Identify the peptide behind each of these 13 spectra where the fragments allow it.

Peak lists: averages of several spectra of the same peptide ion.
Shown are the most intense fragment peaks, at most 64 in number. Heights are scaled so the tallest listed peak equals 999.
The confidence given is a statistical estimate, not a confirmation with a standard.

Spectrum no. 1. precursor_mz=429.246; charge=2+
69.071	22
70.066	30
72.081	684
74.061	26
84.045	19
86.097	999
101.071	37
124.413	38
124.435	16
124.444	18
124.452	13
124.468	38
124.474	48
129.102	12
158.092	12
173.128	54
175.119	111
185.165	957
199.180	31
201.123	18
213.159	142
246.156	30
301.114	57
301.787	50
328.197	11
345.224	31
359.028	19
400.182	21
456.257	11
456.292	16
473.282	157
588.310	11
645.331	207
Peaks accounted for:
175.119	y1
246.156	y2
345.224	y3
473.282	y4
588.310	y5
645.331	y6
213.159	b2
158.092	y1-17
328.197	y3-17
456.257	y4-17
185.165	a2
301.114	internal GDQ
400.182	internal GDQV
72.081	imm V
84.045	imm Q-17
86.097	imm L/I
101.071	imm Q
Peptide call: VIGDQVAR, very strong
Matched intensity: 89%

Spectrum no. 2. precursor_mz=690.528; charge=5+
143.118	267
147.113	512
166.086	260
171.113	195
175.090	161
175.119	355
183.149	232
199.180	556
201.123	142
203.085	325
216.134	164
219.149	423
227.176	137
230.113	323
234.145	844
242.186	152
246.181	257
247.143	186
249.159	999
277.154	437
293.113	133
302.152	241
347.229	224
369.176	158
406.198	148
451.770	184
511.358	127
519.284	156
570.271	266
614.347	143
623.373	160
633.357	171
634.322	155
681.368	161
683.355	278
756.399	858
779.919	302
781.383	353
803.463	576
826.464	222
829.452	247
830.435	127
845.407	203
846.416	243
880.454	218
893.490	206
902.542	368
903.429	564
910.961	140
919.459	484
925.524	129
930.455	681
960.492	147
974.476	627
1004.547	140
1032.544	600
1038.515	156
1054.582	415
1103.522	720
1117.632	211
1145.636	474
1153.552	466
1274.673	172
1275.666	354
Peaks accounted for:
147.113	y1
246.181	y2
614.347	y6
960.492	y10
845.407	y16(2+)
Peptide call: VRC(cam)MKM(ox)AM(ox)HGVDTPIDYLNSHGTSTPVGDVK, very weak; else VRC(cam)M(ox)KMAM(ox)HGVDTPIDYLNSHGTSTPVGDVK, very weak; else VRC(cam)M(ox)KM(ox)AMHGVDTPIDYLNSHGTSTPVGDVK, very weak
These differ only in where the modification sits.

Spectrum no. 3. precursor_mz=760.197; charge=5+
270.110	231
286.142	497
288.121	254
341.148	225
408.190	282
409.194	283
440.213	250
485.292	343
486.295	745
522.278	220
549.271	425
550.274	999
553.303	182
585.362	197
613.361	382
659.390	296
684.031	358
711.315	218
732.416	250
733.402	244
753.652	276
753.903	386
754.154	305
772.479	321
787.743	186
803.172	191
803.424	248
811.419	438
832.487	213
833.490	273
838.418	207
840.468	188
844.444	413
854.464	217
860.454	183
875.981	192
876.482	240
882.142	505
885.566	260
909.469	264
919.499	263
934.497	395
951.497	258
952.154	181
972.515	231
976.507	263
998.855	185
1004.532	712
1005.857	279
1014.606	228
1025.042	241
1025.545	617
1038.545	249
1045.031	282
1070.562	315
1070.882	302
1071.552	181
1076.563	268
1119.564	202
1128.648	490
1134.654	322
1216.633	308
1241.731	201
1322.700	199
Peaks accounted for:
659.390	y5
772.479	y6
885.566	y7
1014.606	y8
1128.648	y9
1241.731	y10
854.464	y14(2+)
976.507	y16(2+)
1045.031	y17(2+)
787.743	y20(3+)
1216.633	y21(2+)
811.419	y21(3+)
844.444	y22(3+)
1322.700	y23(2+)
882.142	y23(3+)
1004.532	y27(3+)
286.142	b3
440.213	b5-18
553.303	b6-18
270.110	internal DAT-18
288.121	internal DAT
Peptide call: VADATINTPNGVLVASGKHEDMYTAINELINKLER, strong
Matched intensity: 34% | Species: Escherichia coli

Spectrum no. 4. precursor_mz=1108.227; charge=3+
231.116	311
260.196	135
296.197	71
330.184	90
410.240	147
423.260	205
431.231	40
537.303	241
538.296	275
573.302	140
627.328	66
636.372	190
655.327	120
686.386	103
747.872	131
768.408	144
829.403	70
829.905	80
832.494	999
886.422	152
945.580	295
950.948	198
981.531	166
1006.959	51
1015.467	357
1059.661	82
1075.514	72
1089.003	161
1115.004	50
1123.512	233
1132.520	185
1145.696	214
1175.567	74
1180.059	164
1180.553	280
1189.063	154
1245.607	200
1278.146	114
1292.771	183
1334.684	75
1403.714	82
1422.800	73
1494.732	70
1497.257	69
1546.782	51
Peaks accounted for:
260.196	y2
423.260	y3
538.296	y4
1059.661	y9
1422.800	y12
1278.146	y22(2+)
1334.684	y23(2+)
1497.257	y26(2+)
1546.782	y27(2+)
231.116	b2
330.184	b3
431.231	b4
655.327	b6
768.408	b7
981.531	b9
1494.732	b14
747.872	b14(2+)
829.403	b15(2+)
886.422	b16(2+)
950.948	b17(2+)
1015.467	b18(2+)
1089.003	b19(2+)
1132.520	b20(2+)
1189.063	b21(2+)
1245.607	b22(2+)
1006.959	b18-17(2+)
1123.512	b20-18(2+)
1180.059	b21-18(2+)
1180.553	b21-17(2+)
627.328	a6
296.197	internal PVV
829.905	b15(2+) isotope
Peptide call: VMVTSHLGRPTEGEYNEEFSLLPVVN(deam)YLK, weak; else VMVTSHLGRPTEGEYN(deam)EEFSLLPVVNYLK, weak
These differ only in where the modification sits.
Species: Escherichia coli

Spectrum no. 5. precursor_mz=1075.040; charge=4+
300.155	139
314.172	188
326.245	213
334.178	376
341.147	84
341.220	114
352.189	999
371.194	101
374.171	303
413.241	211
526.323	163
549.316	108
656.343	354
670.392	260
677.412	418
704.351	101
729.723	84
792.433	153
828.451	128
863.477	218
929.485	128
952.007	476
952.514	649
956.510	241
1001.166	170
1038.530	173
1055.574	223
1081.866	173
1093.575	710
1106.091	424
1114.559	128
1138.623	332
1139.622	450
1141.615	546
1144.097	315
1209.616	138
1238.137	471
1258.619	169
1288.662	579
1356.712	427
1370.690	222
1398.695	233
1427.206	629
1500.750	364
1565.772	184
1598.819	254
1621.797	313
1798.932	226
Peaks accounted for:
549.316	y5
677.412	y6
792.433	y7
863.477	y8
952.007	y16(2+)
1093.575	y19(2+)
1144.097	y20(2+)
1209.616	y21(2+)
1238.137	y22(2+)
1288.662	y23(2+)
1398.695	y25(2+)
1427.206	y26(2+)
1500.750	y27(2+)
1621.797	y29(2+)
1114.559	y30(3+)
326.245	b3
526.323	b5
828.451	b8
956.510	b9
1055.574	b10
300.155	internal IAD
314.172	internal IEA
374.171	internal ATSN
952.514	y16(2+) isotope
Peptide call: VLIEATSNQVNQFGGYTGMTPADFREFVFTIADKVGFAR, strong
Matched intensity: 53% | Species: Escherichia coli

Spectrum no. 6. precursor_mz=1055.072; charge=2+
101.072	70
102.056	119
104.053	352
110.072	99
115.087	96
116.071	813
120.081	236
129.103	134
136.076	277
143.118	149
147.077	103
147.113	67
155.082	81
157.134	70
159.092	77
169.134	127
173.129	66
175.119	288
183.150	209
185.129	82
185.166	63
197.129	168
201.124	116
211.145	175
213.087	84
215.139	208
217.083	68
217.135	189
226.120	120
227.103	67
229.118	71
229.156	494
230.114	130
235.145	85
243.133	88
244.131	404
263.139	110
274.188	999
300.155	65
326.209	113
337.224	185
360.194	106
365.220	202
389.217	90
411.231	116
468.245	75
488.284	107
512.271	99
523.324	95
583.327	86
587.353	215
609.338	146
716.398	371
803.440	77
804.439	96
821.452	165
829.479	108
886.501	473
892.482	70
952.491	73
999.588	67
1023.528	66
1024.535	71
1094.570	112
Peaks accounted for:
175.119	y1
274.188	y2
389.217	y3
488.284	y4
587.353	y5
716.398	y6
829.479	y7
886.501	y8
999.588	y9
197.129	b2
523.324	b5
821.452	b8
803.440	b8-18
169.134	a2
300.155	internal GIE
102.056	imm E
104.053	imm M
Peptide call: VPVINPNSM(ox)AALGIEVVDVR, very strong
Matched intensity: 37% | Species: Escherichia coli

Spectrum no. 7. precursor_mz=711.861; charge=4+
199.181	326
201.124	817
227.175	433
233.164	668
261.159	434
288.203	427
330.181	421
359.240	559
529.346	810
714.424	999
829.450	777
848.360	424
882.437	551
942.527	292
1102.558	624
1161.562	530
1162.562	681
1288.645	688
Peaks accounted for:
288.203	y2
359.240	y3
529.346	y5
714.424	y7
829.450	y8
942.527	y9
1102.558	y10
1288.645	y11
201.124	b2
Peptide call: VTGPLSSNHGEIVHQWC(cam)LDGQGIALR, strong
Matched intensity: 57% | Species: Escherichia coli

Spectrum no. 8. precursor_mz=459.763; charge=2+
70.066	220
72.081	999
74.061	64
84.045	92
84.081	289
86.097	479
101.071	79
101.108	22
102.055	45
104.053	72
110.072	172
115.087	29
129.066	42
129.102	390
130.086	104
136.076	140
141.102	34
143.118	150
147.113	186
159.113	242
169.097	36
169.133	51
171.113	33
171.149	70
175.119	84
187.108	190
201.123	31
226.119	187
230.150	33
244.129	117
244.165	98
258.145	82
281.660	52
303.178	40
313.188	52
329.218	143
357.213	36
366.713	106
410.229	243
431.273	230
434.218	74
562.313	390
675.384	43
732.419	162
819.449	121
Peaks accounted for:
147.113	y1
431.273	y4
562.313	y5
281.660	y5(2+)
732.419	y7
366.713	y7(2+)
819.449	y8
410.229	y8(2+)
187.108	b2
244.129	b3
357.213	b4
129.102	y1-18
130.086	y1-17
169.097	b2-18
226.119	b3-18
159.113	a2
329.218	a4
101.071	internal GA-28
129.066	internal GA
143.118	internal GI-28
171.113	internal GI
258.145	internal SGI
72.081	imm V
84.081	imm K-17
86.097	imm L/I
101.108	imm K
104.053	imm M
Peptide call: VSGIMGARK, very strong
Matched intensity: 79% | Species: Escherichia coli

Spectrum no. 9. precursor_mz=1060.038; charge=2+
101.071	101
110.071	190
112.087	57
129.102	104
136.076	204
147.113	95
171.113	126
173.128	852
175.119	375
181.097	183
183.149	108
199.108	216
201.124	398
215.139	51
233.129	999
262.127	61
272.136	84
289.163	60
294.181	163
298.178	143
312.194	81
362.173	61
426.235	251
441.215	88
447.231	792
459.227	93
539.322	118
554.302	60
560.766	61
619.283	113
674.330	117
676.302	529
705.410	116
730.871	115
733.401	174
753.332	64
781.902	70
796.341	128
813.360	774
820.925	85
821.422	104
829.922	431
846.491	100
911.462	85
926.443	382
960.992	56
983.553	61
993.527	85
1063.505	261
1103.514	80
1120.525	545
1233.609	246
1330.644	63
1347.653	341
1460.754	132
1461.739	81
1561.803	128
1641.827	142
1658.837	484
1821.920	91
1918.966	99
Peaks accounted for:
175.119	y1
289.163	y2
447.231	y4
619.283	y6
676.302	y7
813.360	y8
926.443	y9
1063.505	y10
1120.525	y11
560.766	y11(2+)
1233.609	y12
1347.653	y13
674.330	y13(2+)
730.871	y14(2+)
1658.837	y16
829.922	y16(2+)
911.462	y17(2+)
1918.966	y18
201.124	b2
298.178	b3
272.136	y2-17
796.341	y8-17
820.925	y16-18(2+)
173.128	a2
171.113	internal LG
181.097	internal PT-18
199.108	internal PT
215.139	internal TL
294.181	internal PTL-18
312.194	internal PTL
362.173	internal YPT
426.235	internal PTLN
459.227	internal PYPT
539.322	internal PTLNL
110.071	imm H
112.087	imm R-17
136.076	imm Y
821.422	y16-18(2+) isotope
Peptide call: TVPYPTLNLGHIHGGDASNR, very strong
Matched intensity: 75% | Species: Escherichia coli

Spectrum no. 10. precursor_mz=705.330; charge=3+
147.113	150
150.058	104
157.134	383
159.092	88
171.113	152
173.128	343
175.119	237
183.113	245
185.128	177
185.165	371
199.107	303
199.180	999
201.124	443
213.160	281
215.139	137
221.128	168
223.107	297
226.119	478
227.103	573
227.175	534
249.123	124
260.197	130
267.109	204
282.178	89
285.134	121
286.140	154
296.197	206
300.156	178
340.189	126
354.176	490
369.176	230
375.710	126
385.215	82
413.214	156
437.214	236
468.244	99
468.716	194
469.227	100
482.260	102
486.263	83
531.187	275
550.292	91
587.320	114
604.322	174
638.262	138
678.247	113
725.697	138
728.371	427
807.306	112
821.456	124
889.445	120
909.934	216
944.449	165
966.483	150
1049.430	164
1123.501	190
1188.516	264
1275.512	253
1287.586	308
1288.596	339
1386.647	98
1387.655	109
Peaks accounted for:
150.058	y1
531.187	y4
678.247	y5
807.306	y6
1049.430	y8
1275.512	y10
638.262	y10(2+)
201.124	b2
183.113	b2-18
296.197	b3-18
821.456	b8-18
173.128	a2
Peptide call: VTLPQQTAPELEEFHEDM, strong
Matched intensity: 18% | Species: Escherichia coli

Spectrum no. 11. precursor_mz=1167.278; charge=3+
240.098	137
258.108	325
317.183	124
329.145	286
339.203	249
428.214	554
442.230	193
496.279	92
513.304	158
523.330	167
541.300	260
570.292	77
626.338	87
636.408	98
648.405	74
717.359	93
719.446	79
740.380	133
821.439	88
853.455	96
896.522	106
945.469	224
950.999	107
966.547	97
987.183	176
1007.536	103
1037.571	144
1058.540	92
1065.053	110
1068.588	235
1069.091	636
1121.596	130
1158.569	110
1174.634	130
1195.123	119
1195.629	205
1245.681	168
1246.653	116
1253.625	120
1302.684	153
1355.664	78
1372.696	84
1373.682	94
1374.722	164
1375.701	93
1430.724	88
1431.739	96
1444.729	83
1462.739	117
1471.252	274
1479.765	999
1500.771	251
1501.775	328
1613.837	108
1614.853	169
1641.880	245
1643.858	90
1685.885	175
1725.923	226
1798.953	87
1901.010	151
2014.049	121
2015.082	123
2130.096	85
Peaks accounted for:
626.338	y5
740.380	y6
853.455	y7
966.547	y8
1037.571	y9
1174.634	y10
1245.681	y11
1641.880	y15
821.439	y15(2+)
1901.010	y18
950.999	y18(2+)
2014.049	y19
1007.536	y19(2+)
1065.053	y20(2+)
1121.596	y21(2+)
1195.123	y22(2+)
1431.739	y27(2+)
428.214	b4
541.300	b5
1725.923	y16-17
1471.252	y28-18(2+)
513.304	a5
329.145	internal AEQ
339.203	internal QIP
442.230	internal AEQI
1195.629	y22(2+) isotope
2015.082	y19 isotope
Peptide call: VAEQIPN(deam)GSTLFIDIGTTPEAVAHALLNHSNLR, very strong
Matched intensity: 42% | Species: Escherichia coli

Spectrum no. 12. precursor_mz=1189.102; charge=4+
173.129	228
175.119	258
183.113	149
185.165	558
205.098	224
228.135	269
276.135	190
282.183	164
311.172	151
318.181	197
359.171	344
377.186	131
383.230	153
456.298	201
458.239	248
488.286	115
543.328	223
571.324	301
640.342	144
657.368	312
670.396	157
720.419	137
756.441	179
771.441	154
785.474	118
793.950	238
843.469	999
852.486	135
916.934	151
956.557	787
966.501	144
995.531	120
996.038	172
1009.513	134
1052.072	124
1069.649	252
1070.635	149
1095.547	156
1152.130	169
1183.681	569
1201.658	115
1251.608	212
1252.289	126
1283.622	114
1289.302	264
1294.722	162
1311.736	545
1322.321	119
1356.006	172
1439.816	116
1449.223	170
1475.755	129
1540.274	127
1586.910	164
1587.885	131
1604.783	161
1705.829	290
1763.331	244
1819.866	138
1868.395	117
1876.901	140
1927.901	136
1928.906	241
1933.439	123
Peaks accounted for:
175.119	y1
456.298	y4
543.328	y5
657.368	y6
756.441	y7
843.469	y8
956.557	y9
1069.649	y10
1183.681	y11
1311.736	y12
1439.816	y13
720.419	y13(2+)
1586.910	y14
793.950	y14(2+)
1475.755	y26(2+)
1540.274	y27(2+)
1604.783	y28(2+)
1705.829	y30(2+)
1763.331	y31(2+)
1819.866	y32(2+)
1876.901	y33(2+)
1251.608	y33(3+)
1933.439	y34(2+)
1289.302	y34(3+)
1322.321	y35(3+)
1356.006	y36(3+)
488.286	b5
640.342	y6-17
1294.722	y12-17
1868.395	y33-17(2+)
571.324	b6-18
670.396	b7-18
771.441	b8-18
185.165	a2
205.098	internal FG
228.135	internal LN
276.135	internal FGA
282.183	internal PIA
318.181	internal IFG
377.186	internal FGAT
1070.635	y10 isotope
Peptide call: VIFGATVTVLNLDSDEEQ(deam)TYRIVGDDEADFKQNLISVNSPIAR, weak; else VIFGATVTVLN(deam)LDSDEEQTYRIVGDDEADFKQNLISVNSPIAR, very weak; else VIFGATVTVLNLDSDEEQTYRIVGDDEADFKQN(deam)LISVNSPIAR, very weak
These differ only in where the modification sits.
Species: Escherichia coli

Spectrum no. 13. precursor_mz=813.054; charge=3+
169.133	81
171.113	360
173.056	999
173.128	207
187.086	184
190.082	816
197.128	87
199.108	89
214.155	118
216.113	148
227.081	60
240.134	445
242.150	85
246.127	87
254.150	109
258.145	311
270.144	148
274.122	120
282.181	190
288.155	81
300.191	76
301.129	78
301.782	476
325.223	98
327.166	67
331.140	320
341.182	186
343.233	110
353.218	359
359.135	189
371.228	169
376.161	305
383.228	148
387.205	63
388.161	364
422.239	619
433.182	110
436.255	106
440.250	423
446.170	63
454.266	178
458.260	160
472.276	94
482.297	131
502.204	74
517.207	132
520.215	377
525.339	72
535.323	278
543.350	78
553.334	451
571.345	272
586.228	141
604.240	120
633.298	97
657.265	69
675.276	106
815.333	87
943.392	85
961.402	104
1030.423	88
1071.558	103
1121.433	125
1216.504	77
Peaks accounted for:
190.082	y2
376.161	y3
433.182	y4
520.215	y5
633.298	y6
171.113	b2
258.145	b3
371.228	b4
458.260	b5
571.345	b6
173.056	y2-17
359.135	y3-17
502.204	y5-18
240.134	b3-18
353.218	b4-18
440.250	b5-18
553.334	b6-18
343.233	a4
543.350	a6
199.108	internal PT
246.127	internal C(cam)L-28
270.144	internal SIS-18
274.122	internal C(cam)L
288.155	internal SIS
301.129	internal GWG
331.140	internal SGW
387.205	internal C(cam)LI
388.161	internal SGWG
446.170	internal PTSC(cam)
517.207	internal PTSC(cam)A
604.240	internal PTSC(cam)AS
Peptide call: VASISLPTSC(cam)ASAGTQC(cam)LISGWGN, strong
Matched intensity: 62%

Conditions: Organism: Escherichia coli. The fragments were produced by HCD.